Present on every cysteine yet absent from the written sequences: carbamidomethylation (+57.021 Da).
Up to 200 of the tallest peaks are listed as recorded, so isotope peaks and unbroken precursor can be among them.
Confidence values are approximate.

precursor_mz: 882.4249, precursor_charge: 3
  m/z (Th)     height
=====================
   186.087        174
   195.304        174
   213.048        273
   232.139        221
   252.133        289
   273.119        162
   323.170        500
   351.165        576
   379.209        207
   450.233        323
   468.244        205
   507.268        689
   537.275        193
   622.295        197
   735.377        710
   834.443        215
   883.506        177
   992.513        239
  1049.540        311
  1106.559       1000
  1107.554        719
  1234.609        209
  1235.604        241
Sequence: EPAAVSGAANESGQAAQGGSAVLDQFGR
Assignment confidence: strong, 90%
Mods: none
Chemical formula: C109H173N35O42
Calculated monoisotopic mass: 2644.2477 Da
Error: +1.9 ppm
Share of listed intensity explained: 80%
Backbone bonds with an ion: 11 of 27
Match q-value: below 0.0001
What each peak is:
232.139 y2
379.209 y3
507.268 y4
622.295 y5
735.377 y6
834.443 y7
992.513 y9
1049.540 y10
1106.559 y11
1234.609 y12
468.244 b5
351.165 b4-H2O
450.233 b5-H2O
186.087 int(AN)
273.119 int(SGQ)
1107.554 y11 M+1
1235.604 y12 M+1

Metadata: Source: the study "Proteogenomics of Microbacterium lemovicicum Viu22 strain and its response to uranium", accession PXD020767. Sample species: Microbacterium sp. LEw-1055. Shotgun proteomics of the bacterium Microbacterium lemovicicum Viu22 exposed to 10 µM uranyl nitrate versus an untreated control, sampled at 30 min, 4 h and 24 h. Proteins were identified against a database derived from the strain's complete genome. Conditions of this sample: strain: Viu22. The proteins had been digested by trypsin. Instrument = Q Exactive HF.